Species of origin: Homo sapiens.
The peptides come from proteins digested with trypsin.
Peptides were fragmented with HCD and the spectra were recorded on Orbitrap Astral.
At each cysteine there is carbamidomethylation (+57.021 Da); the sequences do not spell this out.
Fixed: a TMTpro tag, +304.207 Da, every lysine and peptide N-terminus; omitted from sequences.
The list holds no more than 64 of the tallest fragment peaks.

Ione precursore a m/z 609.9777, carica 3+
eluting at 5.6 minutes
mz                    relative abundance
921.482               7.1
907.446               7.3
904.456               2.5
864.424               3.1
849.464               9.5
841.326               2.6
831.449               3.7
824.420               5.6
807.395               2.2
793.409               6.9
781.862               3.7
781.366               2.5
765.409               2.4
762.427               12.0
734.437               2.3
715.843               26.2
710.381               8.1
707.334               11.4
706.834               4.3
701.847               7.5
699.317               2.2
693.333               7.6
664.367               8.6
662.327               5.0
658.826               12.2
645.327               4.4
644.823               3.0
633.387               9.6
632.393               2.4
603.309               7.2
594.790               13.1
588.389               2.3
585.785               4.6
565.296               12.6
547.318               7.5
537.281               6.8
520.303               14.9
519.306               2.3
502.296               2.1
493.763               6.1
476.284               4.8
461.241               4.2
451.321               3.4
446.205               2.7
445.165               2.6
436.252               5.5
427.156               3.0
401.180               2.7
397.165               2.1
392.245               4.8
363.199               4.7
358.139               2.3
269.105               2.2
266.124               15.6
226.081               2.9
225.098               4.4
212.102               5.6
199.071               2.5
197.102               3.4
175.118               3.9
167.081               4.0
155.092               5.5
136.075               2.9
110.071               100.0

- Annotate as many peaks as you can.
  * 136.08 = immonium Y
* 175.12 = y1
* 363.20 = y3
* 436.25 = b1
* 446.21 = int(PNYA)
* 461.24 = y8^2
* 476.28 = y4
* 547.32 = y5
* 565.30 = b2
* 664.37 = b3
* 710.38 = y6
* 765.41 = a4
* 793.41 = b4
* 807.40 = y7-NH3
* 824.42 = y7
* 904.46 = y8-NH3
* 907.45 = b5
* 921.48 = y8

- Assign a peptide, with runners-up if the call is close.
  MEVENPNYALTSR (99%)

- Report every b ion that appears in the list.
  b1, b2, b3, b4 and b5.

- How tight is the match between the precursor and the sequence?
  The calculated m/z comes out at 609.9792, for an error of -2.4 ppm.

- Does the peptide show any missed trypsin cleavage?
  None.

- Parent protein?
  Protein ITPRID2 (ITPRID2, P28290), residues 227 to 239.